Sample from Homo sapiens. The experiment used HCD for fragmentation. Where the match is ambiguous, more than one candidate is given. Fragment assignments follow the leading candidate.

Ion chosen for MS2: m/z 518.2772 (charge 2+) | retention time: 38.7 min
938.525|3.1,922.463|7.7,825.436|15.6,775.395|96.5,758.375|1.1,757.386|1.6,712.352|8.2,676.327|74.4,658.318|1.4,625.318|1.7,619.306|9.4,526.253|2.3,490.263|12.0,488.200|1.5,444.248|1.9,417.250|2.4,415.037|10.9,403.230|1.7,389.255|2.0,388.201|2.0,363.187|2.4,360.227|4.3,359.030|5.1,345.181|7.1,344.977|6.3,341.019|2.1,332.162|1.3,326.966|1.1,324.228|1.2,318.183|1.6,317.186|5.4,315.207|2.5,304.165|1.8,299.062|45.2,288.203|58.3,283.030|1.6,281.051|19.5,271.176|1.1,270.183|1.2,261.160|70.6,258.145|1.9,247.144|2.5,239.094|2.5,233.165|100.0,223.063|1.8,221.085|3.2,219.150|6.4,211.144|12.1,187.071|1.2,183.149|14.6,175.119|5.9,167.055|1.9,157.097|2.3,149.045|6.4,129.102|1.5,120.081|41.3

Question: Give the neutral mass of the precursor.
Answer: First m/z − 1.00728, then × 2: 1034.540 Da.

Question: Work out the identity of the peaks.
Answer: 175.12 (y1), 288.20 (y2), 403.23 (y3), 490.26 (y4), 619.31 (y5), 676.33 (y6), 775.40 (y7), 388.20 (y7++), 922.46 (y8), 261.16 (b2), 360.23 (b3), 417.25 (b4), 271.18 (y2-NH3), 658.32 (y6-H2O), 757.39 (y7-H2O), 758.38 (y7-NH3), 233.17 (a2), 389.26 (a4), 129.10 (int. VG-CO), 157.10 (int. VG), 187.07 (int. GE), 219.15 (int. FV-CO), 247.14 (int. FV), 304.17 (int. FVG), 120.08 (imm F)

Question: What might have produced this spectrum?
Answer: {"LFVGESDIR": 0.99}

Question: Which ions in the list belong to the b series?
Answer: b2, b3 and b4.